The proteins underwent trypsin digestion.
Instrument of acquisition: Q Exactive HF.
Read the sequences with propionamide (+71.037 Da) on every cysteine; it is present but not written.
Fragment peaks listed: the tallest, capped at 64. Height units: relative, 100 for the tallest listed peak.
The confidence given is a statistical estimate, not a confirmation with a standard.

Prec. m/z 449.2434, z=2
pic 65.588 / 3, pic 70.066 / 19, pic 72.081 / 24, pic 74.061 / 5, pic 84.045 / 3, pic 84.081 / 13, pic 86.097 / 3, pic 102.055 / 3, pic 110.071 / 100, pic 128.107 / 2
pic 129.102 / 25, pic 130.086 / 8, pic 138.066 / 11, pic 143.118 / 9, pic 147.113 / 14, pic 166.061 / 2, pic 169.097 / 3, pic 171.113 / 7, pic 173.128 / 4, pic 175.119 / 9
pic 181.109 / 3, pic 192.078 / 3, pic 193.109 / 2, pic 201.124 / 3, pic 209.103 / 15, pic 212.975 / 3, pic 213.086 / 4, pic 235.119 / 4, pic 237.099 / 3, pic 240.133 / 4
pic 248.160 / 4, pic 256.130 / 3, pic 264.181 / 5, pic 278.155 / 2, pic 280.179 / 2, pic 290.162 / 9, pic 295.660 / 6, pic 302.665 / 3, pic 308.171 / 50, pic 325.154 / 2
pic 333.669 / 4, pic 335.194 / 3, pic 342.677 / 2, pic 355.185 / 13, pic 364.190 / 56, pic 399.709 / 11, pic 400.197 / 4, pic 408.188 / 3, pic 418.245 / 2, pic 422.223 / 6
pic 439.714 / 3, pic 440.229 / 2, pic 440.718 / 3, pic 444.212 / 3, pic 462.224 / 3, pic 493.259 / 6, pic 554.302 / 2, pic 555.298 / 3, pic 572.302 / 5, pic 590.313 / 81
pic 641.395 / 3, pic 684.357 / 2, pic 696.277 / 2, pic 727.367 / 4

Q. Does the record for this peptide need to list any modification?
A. No.

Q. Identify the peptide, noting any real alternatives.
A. VAHPASSTK [0.99]

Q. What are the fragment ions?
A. 70.066 = immonium P | 72.081 = immonium V | 74.061 = immonium T | 84.081 = immonium K-NH3 | 110.071 = immonium H | 129.102 = y1-H2O | 130.086 = y1-NH3 | 143.118 = a2 | 147.113 = y1 | 169.097 = internal PA | 171.113 = b2 | 181.109 = internal AH-CO | 209.103 = internal AH | 235.119 = internal HP | 248.160 = y2 | 256.130 = internal PAS | 280.179 = a3 | 290.162 = b3-H2O | 295.660 = y6²⁺ | 308.171 = b3 | 335.194 = y3 | 355.185 = y7-H2O²⁺ | 364.190 = y7²⁺ | 399.709 = y8²⁺ | 422.223 = y4 | 493.259 = y5 | 572.302 = y6-H2O | 590.313 = y6 | 727.367 = y7

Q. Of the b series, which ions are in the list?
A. b2 and b3.

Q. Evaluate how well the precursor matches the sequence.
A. Against the calculated m/z of 449.2431, the error is +0.7 ppm.

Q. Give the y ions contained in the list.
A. y1, y2, y3, y4, y5, y6, y7 and y8.